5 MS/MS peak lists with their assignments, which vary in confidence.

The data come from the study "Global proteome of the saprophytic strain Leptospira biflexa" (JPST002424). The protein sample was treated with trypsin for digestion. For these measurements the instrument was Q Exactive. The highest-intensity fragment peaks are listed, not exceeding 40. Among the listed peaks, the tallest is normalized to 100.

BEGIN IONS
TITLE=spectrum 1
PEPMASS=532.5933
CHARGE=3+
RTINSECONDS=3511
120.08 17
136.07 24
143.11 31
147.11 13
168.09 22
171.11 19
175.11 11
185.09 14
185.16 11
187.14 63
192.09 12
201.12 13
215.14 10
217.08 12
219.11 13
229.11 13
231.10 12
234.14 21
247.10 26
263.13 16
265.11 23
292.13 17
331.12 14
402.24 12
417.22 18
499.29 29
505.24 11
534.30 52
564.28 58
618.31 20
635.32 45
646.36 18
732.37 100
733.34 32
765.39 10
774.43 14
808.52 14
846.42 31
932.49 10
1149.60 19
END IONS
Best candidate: AVVYTNDTPAFAGNR - very likely
Elemental formula: C70H106N20O23
Theoretical neutral mass: 1594.7740 Da
Matched intensity: 37%
Order not fixed by the main ion series: A1-V2, V3-T8, A12-N14
Identified fragments:
175.11: y1
417.22: y4
564.28: y5
635.32: y6
732.37: y7
171.11: b2
143.11: a2
331.12: internal TND
120.08: immonium F
136.07: immonium Y

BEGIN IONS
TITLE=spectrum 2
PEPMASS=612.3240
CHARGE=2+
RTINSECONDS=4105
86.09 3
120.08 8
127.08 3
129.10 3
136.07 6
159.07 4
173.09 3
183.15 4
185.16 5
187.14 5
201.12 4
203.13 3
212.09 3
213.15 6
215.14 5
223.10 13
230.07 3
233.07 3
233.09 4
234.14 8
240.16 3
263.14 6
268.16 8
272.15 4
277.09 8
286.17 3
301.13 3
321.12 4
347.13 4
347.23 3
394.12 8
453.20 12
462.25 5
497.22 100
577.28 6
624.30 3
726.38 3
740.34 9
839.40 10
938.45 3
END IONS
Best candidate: ATLVVYDDLSK - near certain
Elemental formula: C55H90N12O19
Theoretical neutral mass: 1222.6445 Da
Matched intensity: 21%
Order not fixed by the main ion series: A1-T2, S10-K11
Identified fragments:
234.14: y2
347.23: y3
462.25: y4
577.28: y5
740.34: y6
839.40: y7
173.09: b2
286.17: b3
268.16: b3-H2O
86.09: immonium L/I
136.07: immonium Y

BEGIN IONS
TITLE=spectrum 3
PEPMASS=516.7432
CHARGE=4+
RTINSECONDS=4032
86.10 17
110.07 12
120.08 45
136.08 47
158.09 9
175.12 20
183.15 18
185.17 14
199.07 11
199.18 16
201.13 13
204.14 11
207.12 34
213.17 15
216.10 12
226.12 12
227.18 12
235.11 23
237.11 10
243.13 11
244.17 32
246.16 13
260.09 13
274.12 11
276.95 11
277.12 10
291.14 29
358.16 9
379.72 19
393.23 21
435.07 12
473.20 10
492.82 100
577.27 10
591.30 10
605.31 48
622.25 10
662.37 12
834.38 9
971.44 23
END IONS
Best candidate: YAGASGDFNPIHNDPDFAR - very likely
Elemental formula: C91H126N26O30
Theoretical neutral mass: 2062.9133 Da
Matched intensity: 48%
Order not fixed by the main ion series: Y1-A2, G3-D7, F8-N9, P10-I11, N13-D14, P15-D16
Identified fragments:
175.12: y1
246.16: y2
393.23: y3
605.31: y5
834.38: y7
971.44: y8
591.30: y10++
235.11: b2
622.25: b7
158.09: y1-NH3
274.12: b3-H2O
207.12: a2
216.10: internal GAS
577.27: internal PIHND
86.10: immonium L/I
110.07: immonium H
120.08: immonium F
136.08: immonium Y

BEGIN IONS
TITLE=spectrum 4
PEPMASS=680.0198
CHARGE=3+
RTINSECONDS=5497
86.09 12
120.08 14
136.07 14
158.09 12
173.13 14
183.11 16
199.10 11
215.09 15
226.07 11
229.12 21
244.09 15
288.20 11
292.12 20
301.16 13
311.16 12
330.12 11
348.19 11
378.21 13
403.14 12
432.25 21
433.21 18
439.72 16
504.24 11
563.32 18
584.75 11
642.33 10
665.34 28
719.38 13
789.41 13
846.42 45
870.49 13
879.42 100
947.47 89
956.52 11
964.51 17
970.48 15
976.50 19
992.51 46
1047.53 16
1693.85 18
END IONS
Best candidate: VHGQSGVVDIVTGDELGSLR - very likely
Elemental formula: C86H144N26O31
Theoretical neutral mass: 2037.0491 Da
Matched intensity: 49%
Order not fixed by the main ion series: V1-V7, V8-D9, D14-L16, G17-S18, L19-R20
Identified fragments:
288.20: y2
432.25: y4
789.41: y7
846.42: y8
947.47: y9
665.34: b7
879.42: b9
992.51: b10
158.09: y1-NH3
964.51: a10
86.09: immonium L/I

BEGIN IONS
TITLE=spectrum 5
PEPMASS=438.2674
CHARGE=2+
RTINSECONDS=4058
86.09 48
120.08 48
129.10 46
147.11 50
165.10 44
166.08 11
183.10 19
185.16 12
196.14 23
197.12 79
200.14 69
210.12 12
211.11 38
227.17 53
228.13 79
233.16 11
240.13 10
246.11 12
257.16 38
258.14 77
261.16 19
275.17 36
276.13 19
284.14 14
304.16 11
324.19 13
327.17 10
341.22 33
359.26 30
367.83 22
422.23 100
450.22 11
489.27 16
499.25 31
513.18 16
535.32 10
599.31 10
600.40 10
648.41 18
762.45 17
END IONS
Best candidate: unassigned